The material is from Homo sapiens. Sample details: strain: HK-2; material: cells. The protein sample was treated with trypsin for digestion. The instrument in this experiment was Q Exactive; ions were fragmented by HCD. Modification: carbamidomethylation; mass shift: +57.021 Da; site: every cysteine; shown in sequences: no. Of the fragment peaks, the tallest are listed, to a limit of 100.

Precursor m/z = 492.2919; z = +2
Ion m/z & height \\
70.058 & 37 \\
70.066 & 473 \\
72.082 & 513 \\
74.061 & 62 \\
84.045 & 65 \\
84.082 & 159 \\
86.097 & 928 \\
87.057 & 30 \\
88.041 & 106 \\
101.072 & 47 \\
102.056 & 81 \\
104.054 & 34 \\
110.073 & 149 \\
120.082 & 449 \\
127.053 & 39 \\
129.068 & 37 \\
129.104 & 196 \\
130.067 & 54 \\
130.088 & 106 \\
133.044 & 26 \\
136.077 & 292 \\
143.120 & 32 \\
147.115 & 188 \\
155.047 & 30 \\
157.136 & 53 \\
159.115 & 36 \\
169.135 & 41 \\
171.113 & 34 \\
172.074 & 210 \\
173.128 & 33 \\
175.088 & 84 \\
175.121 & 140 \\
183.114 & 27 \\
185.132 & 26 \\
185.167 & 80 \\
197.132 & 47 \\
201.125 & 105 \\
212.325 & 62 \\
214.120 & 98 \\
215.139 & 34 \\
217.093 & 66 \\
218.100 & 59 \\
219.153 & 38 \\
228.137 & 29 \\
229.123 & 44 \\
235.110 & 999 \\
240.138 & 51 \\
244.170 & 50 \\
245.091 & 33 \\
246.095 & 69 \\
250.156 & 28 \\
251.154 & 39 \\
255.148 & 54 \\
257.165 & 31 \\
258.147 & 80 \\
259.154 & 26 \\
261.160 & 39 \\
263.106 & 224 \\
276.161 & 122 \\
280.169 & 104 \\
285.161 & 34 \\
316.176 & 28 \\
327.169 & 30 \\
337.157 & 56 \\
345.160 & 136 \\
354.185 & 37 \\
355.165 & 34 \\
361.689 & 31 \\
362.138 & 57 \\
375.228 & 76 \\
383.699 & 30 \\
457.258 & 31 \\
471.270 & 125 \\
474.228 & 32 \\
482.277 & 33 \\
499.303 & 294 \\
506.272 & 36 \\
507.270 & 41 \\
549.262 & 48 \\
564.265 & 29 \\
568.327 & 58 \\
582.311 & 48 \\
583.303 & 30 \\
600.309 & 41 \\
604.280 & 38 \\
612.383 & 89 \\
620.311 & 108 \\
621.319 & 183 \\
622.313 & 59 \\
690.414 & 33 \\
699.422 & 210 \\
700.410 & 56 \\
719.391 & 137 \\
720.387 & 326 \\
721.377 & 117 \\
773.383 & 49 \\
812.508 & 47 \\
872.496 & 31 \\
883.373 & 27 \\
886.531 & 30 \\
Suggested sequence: GNLSLPLNR (prob. 65%) / another sequence or form (prob. 35%)
Neutral mass: 982.569 Da
Fragment assignments:
mz,ion
70.066,imm. P
86.097,imm. L/I
87.057,imm. N
155.047,b2-NH3
172.074,b2
175.121,y1
250.156,y4++
257.165,a3
285.161,b3
354.185,b4-H2O
355.165,b4-NH3
482.277,y4-NH3
499.303,y4
612.383,y5
699.422,y6
812.508,y7